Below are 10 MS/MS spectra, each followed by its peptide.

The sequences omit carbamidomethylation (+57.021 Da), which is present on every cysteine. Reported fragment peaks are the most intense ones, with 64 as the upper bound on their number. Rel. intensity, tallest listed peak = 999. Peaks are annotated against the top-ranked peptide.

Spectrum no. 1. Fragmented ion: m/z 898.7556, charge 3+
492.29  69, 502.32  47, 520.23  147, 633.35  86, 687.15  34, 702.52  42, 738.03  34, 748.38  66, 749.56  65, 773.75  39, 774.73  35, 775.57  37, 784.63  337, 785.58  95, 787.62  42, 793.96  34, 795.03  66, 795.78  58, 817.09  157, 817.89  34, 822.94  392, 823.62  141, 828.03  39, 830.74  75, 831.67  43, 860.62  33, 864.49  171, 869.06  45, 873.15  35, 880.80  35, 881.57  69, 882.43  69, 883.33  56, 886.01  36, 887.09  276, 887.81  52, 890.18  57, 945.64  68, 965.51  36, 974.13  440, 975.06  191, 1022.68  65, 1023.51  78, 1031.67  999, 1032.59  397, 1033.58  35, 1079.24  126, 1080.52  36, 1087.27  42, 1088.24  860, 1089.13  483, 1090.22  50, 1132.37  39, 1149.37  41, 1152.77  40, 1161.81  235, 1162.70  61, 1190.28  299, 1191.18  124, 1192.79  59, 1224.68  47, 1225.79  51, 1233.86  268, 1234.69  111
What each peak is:
* 1031.67 = y19²⁺
* 1088.24 = y20²⁺
* 974.13 = y18²⁺
* 822.94 = y23³⁺
* 1190.28 = y22²⁺
* 1233.86 = y23²⁺
* 1161.81 = y21²⁺
* 520.23 = b5
* 1079.24 = y20-H2O²⁺
* 633.35 = b6
* 748.38 = b7
* 502.32 = b5-H2O
* 702.52 = y12²⁺
* 1149.37 = b11
* 738.03 = y13²⁺
Peptide: DLSGFIDGTENAADEESRQNIAVDK
P(correct): 0.99
Chemical formula: C111H176N32O46
Intensity explained: 48%
Precursor neutral mass: 2693.245 Da

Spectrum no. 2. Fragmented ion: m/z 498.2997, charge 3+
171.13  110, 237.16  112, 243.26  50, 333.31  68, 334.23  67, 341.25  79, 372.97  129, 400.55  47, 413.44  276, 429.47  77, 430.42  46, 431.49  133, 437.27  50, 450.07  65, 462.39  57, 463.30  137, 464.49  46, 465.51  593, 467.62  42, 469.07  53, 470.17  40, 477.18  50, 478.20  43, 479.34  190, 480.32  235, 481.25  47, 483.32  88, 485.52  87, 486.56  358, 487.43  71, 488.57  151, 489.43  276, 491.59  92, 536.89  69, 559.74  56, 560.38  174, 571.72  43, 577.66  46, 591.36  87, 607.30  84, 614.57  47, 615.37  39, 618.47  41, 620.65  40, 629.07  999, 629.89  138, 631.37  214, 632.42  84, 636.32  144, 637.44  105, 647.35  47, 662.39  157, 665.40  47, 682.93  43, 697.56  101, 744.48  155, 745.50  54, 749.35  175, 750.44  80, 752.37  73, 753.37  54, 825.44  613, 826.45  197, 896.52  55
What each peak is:
* 629.07 = y12²⁺
* 465.51 = y13³⁺
* 631.37 = y6
* 749.35 = b7
* 560.38 = y5
* 744.48 = y7
* 636.32 = b6
* 372.97 = y7²⁺
* 237.16 = b2
* 697.56 = y13²⁺
* 632.42 = y6 M+1
* 750.44 = b7 M+1
* 429.47 = y8²⁺
* 745.50 = y7 M+1
Peptide: VHNATLILAEGVKK
P(correct): 0.99
Chemical formula: C67H117N19O19
Intensity explained: 38%
Precursor neutral mass: 1491.877 Da

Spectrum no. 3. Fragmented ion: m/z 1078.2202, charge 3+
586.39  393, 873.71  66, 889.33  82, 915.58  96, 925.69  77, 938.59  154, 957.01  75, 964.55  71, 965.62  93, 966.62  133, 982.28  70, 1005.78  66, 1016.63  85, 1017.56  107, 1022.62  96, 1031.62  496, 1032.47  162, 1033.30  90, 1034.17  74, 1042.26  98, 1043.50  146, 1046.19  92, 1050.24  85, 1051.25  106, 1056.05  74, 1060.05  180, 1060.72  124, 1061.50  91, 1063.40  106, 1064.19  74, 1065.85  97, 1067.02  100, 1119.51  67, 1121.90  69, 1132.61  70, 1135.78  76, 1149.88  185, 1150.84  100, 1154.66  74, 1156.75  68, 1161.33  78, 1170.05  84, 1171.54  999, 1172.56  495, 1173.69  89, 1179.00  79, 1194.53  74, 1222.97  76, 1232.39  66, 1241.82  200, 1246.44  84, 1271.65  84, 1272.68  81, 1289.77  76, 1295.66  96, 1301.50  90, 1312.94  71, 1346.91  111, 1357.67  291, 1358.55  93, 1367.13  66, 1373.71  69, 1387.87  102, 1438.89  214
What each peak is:
* 1171.54 = y10
* 1031.62 = b18²⁺
* 1172.56 = y10 M+1
* 586.39 = y10²⁺
* 1357.67 = y12
* 1438.89 = b25²⁺
* 938.59 = b16²⁺
* 1043.50 = y18²⁺
* 1022.62 = b18-H2O²⁺
* 1358.55 = y12 M+1
* 1016.63 = b9
* 1154.66 = y10-NH3
* 1373.71 = b12
* 1156.75 = y20-H2O²⁺
Peptide: KVDVWSMGIMIIEMLEGEPPYLNETPLK
P(correct): 0.90
Chemical formula: C147H234N32O43S3
Intensity explained: 44%
Precursor neutral mass: 3231.639 Da

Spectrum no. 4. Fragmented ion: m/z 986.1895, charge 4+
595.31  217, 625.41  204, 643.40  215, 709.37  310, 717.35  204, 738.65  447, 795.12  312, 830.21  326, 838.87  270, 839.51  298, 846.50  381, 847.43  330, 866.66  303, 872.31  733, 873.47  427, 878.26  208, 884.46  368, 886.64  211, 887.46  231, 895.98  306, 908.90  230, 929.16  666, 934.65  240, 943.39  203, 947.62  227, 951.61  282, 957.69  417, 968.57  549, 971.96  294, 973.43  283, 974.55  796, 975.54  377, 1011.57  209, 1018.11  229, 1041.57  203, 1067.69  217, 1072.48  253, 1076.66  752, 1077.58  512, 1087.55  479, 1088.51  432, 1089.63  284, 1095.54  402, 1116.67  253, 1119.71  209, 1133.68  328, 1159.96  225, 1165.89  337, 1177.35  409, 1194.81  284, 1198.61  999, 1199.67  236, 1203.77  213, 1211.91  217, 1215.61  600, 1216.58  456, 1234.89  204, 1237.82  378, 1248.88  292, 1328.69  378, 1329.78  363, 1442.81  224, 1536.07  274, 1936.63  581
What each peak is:
* 1076.66 = y19²⁺
* 872.31 = y7
* 873.47 = y7 M+1
* 1177.35 = y21²⁺
* 1133.68 = y20²⁺
* 709.37 = y6
* 895.98 = b16²⁺
* 1536.07 = b28²⁺
* 838.87 = b15²⁺
* 1072.48 = y9
* 595.31 = y5
* 1211.91 = b22²⁺
* 943.39 = y8
Peptide: DMAAFNERPIIFALSNPTSMSECSAEEAYNFSEGR
P(correct): 0.90
Chemical formula: C168H253N45O59S3
Intensity explained: 21%
Taxon: Magallana gigas
Precursor neutral mass: 3940.729 Da

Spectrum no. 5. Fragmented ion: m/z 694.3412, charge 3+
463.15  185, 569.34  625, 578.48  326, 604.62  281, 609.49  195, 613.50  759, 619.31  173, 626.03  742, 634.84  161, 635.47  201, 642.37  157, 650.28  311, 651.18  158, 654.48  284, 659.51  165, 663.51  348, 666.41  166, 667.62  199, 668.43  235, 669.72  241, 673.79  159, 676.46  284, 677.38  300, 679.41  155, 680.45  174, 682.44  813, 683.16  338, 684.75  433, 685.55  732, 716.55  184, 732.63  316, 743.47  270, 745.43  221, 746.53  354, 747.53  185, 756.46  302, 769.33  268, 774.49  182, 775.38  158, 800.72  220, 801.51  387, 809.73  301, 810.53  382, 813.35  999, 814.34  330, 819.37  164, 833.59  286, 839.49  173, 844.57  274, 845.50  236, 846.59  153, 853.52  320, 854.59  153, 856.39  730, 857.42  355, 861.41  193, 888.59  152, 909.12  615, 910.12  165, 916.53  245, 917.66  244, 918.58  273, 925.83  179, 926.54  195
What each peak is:
* 813.35 = y6
* 663.51 = y11²⁺
* 814.34 = y6 M+1
* 578.48 = y9²⁺ or b11²⁺
* 853.52 = y15²⁺
* 650.28 = y5
* 756.46 = b7
* 809.73 = y14²⁺
* 926.54 = b9 or y7
* 463.15 = b4
* 716.55 = b13²⁺
* 634.84 = y10²⁺ or b12²⁺
* 651.18 = y5 M+1
Peptide: FVESPPVGLQTLYDDMNR
P(correct): 0.90
Chemical formula: C92H141N23O30S
Intensity explained: 21%
Precursor neutral mass: 2080.002 Da

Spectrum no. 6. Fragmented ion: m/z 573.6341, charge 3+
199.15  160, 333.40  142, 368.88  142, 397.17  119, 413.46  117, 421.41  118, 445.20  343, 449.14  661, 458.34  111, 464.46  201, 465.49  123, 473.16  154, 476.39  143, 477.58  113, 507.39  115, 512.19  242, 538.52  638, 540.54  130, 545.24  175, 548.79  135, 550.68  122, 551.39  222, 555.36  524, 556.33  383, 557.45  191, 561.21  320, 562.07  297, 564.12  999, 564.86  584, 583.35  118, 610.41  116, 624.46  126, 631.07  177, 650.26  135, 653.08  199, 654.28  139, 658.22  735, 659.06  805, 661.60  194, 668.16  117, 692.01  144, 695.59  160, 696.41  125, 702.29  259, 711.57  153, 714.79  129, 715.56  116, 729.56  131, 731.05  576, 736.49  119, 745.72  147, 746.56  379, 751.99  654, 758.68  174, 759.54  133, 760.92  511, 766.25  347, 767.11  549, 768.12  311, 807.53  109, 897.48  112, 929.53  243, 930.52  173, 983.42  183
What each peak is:
* 760.92 = y14²⁺
* 551.39 = b6-NH3
* 983.42 = y8
* 199.15 = b2
* 711.57 = y13²⁺
* 476.39 = b10²⁺
* 368.88 = b8²⁺
* 650.26 = b13²⁺
* 397.17 = b4
* 736.49 = b8
* 583.35 = y4
Peptide: VVVVGNPANTNAYICK
P(correct): 0.90
Chemical formula: C75H123N21O23S
Intensity explained: 12%
Taxon: Magallana gigas
Precursor neutral mass: 1717.880 Da

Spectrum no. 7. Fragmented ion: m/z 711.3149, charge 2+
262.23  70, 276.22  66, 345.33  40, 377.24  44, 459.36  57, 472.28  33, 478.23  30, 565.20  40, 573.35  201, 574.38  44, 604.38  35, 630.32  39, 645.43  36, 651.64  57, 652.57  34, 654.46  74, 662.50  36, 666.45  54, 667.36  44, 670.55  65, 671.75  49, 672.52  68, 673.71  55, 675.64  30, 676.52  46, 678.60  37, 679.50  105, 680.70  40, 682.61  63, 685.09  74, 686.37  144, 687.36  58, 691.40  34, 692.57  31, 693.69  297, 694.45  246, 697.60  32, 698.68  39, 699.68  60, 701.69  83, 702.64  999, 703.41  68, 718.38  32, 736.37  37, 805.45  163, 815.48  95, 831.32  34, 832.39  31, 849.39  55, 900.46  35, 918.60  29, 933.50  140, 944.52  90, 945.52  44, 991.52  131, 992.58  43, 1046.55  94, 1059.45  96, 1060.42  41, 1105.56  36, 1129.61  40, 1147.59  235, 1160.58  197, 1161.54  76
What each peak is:
* 702.64 = p-H2O²⁺
* 573.35 = y5
* 1160.58 = y10
* 686.37 = y6
* 1059.45 = y9 or b9-H2O
* 815.48 = y7
* 944.52 = y8
* 1161.54 = y10 M+1
* 262.23 = b2
* 687.36 = y6 M+1
* 459.36 = y4
* 849.39 = b7
* 574.38 = y5 M+1
* 345.33 = y3
* 736.37 = b6
* 831.32 = b7-H2O
* 478.23 = b4
Peptide: NM[Oxidation]TDEEINNGLR
P(correct): 0.90
Chemical formula: C55H92N18O24S
Intensity explained: 42%
Precursor neutral mass: 1420.615 Da

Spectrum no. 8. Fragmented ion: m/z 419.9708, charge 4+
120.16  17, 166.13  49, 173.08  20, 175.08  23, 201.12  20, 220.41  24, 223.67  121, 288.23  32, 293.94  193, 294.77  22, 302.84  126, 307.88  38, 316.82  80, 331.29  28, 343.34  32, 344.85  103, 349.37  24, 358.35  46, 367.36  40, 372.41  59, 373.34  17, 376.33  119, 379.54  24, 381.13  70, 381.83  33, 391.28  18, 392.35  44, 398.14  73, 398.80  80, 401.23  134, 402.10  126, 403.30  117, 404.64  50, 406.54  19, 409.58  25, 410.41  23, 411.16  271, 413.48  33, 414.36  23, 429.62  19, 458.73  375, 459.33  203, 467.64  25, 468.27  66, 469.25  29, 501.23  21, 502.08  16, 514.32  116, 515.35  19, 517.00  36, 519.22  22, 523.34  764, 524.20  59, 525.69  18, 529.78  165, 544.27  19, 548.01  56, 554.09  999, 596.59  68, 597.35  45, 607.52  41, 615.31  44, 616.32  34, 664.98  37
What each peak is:
* 523.34 = y8²⁺
* 458.73 = y7²⁺
* 401.23 = y6²⁺
* 223.67 = y3²⁺
* 514.32 = y8-H2O²⁺
* 344.85 = y5²⁺
* 331.29 = y2
* 175.08 = y1
Peptide: QKDIFEDILEDRR
P(correct): 0.99
Chemical formula: C72H117N21O25
Intensity explained: 29%
Precursor neutral mass: 1675.854 Da

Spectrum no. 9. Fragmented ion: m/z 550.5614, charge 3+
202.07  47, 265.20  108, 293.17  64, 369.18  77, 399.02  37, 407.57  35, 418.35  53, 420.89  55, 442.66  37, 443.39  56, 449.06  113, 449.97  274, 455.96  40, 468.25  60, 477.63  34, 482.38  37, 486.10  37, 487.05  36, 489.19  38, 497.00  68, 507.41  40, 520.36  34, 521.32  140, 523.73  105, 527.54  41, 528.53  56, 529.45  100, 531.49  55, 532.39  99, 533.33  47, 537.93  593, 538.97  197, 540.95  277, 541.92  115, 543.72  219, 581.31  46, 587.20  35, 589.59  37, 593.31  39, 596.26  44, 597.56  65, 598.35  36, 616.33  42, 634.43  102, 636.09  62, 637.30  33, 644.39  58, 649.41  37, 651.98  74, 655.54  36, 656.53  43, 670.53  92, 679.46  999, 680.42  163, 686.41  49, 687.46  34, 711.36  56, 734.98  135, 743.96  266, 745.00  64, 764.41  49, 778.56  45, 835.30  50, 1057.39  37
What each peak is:
* 679.46 = y10²⁺
* 521.32 = y4-H2O
* 734.98 = y11-H2O²⁺
* 265.20 = a2
* 529.45 = y8²⁺
* 670.53 = y10-H2O²⁺ or b10²⁺
* 711.36 = y6
* 596.26 = y5
* 593.31 = b4
* 1057.39 = y8
Peptide: YEYHWCDGQTYK
P(correct): 0.99
Chemical formula: C75H96N18O23S
Intensity explained: 28%
Precursor neutral mass: 1648.662 Da

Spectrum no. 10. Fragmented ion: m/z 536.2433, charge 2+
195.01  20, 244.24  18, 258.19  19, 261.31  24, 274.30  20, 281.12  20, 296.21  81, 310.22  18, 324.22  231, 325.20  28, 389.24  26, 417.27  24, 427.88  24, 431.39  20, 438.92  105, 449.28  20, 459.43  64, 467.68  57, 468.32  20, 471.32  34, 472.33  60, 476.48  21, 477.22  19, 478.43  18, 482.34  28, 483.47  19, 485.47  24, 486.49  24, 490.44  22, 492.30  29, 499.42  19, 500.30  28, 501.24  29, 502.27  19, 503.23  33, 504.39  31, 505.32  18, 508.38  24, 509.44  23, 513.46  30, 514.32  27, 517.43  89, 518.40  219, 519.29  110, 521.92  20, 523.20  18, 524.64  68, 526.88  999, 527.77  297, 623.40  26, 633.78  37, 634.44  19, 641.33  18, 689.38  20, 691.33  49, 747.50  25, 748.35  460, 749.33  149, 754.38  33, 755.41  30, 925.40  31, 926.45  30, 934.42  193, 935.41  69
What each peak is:
* 526.88 = p-H2O²⁺
* 748.35 = y8
* 324.22 = b2
* 934.42 = y9
* 749.33 = y8 M+1
* 296.21 = a2
* 935.41 = y9 M+1
* 691.33 = y7
* 754.38 = b7
* 925.40 = b9
* 623.40 = b6
* 261.31 = y2
* 449.28 = y4
Peptide: HWGGGQMGNK
P(correct): 0.99
Chemical formula: C45H66N16O13S
Intensity explained: 53%
Precursor neutral mass: 1070.472 Da

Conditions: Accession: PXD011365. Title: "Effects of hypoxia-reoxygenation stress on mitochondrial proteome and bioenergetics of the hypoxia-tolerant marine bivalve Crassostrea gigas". organism=Magallana gigas. Protease used: trypsin. Low-resolution MS/MS; allow 0.5 m/z on fragment masses.